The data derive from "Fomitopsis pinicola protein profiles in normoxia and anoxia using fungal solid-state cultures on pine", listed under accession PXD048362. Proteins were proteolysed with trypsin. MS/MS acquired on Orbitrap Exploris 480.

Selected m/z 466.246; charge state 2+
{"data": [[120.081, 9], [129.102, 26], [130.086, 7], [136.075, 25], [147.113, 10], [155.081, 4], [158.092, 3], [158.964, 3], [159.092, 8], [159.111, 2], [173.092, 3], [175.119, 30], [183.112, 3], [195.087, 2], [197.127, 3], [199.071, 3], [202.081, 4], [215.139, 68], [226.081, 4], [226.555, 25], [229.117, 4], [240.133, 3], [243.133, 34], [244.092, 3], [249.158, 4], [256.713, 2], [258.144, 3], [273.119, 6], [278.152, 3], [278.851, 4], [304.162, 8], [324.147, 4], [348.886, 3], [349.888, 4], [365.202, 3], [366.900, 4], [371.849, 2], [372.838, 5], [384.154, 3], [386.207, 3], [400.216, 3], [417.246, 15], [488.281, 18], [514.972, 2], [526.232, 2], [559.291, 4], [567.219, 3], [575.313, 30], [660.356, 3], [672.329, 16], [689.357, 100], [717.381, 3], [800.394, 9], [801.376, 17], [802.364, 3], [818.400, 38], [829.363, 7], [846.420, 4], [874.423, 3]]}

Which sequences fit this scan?
1) LENSAIER, probability 99%

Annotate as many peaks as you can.
mz,ion
175.119,y1+
304.162,y2+
417.246,y3+
488.281,y4+
575.313,y5+
689.357,y6+
818.400,y7+
243.133,b2+
158.092,y1-NH3+
400.216,y3-NH3+
672.329,y6-NH3+
800.394,y7-H2O+
801.376,y7-NH3+
215.139,a2+
202.081,int NS
226.081,int EN-H2O
244.092,int EN
273.119,int NSA

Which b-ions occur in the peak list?
b2.